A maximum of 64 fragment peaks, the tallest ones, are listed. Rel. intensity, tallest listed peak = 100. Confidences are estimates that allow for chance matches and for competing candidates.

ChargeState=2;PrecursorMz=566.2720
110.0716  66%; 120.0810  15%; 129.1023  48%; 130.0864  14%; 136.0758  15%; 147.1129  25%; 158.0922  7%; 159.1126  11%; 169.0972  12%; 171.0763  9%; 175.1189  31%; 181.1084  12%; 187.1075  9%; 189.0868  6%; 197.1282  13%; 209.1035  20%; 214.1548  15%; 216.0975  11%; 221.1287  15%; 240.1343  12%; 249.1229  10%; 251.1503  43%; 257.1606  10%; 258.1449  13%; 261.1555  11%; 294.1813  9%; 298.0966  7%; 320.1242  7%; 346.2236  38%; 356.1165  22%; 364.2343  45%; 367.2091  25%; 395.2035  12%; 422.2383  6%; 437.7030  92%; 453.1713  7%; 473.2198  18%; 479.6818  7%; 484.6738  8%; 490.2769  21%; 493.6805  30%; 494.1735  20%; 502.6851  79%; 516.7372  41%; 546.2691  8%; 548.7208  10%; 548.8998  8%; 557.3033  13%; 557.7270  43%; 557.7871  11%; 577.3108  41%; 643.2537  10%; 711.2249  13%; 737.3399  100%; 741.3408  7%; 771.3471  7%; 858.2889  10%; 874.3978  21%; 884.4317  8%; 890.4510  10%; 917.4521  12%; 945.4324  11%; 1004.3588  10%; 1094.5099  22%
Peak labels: y1 at 175.1189, y4 at 490.2769, y5 at 577.3108, y6 at 737.3399, y7 at 874.3978, y7^2 at 437.7030, y8 at 945.4324, y8^2 at 473.2198, y9^2 at 516.7372, b2 at 187.1075, b3 at 258.1449, b4 at 395.2035, y1-NH3 at 158.0922, b2-H2O at 169.0972, b3-H2O at 240.1343, a2 at 159.1126, a4 at 367.2091, int. AH-CO at 181.1084, int. AH at 209.1035, int. HC[Carbamidomethyl] at 298.0966, imm(H) at 110.0716, imm(F) at 120.0810
Proposed peptide: VSAHC[Carbamidomethyl]SPAFR
Chance of being right: 99%
Molecular formula: C48H74N16O14S | Bond coverage: 7 of 9 | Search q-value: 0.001 | Taxon: Phaffia rhodozyma | Observed mass: 1130.529 Da | Stretches of unproven order: P7-F9

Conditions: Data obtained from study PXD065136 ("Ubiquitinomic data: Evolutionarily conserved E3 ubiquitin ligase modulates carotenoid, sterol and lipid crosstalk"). The specimen is from Phaffia rhodozyma. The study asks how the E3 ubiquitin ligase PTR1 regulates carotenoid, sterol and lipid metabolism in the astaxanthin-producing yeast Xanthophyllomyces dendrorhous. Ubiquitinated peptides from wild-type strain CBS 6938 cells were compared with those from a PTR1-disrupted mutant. Recorded for this sample: strain: CBS 6938; material: cells; time: 12 h culture; extract: K-ε-GG ubiquitin remnant peptide enrichment. Enzyme used for proteolysis: trypsin. For these measurements the instrument was Q Exactive HF-X and fragmentation was done by HCD.